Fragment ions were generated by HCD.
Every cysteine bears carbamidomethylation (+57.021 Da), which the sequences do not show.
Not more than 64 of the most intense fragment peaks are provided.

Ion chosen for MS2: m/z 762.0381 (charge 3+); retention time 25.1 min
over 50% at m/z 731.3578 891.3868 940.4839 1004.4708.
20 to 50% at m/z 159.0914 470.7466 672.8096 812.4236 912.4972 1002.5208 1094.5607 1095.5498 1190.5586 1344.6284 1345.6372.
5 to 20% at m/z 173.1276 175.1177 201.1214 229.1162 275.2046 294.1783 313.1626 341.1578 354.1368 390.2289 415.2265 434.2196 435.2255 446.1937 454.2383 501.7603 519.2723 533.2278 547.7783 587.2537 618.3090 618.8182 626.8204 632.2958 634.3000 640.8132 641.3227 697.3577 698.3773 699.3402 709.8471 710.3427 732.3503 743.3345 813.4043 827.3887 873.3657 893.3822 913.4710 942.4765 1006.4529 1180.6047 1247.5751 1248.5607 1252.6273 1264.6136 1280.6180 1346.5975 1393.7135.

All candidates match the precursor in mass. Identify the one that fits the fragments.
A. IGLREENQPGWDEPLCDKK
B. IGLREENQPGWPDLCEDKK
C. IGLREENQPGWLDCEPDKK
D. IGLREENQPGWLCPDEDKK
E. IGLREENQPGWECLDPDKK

Choose D, IGLREENQPGWLCPDEDKK.

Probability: 99%
Annotation: {"imm(W)": 159.0914, "y2": 275.2046, "int. PGW": 341.1578, "y3": 390.2289, "y7^2": 446.1937, "int. PGWL": 454.2383, "b8^2": 470.7466, "y4": 519.2723, "b10^2": 547.7783, "y9-NH3^2": 587.2537, "b11-NH3^2": 632.2958, "y5": 634.3000, "b11^2": 640.8132, "y11^2": 672.8096, "b12^2": 697.3577, "b6": 698.3773, "y6": 731.3578, "b7": 812.4236, "y7-H2O": 873.3657, "y7": 891.3868, "b8": 940.4839, "y8": 1004.4708, "b10": 1094.5607, "y9": 1190.5586, "y10": 1247.5751, "a11": 1252.6273, "b11": 1280.6180, "y11": 1344.6284, "y11+i": 1345.6372, "b12": 1393.7135}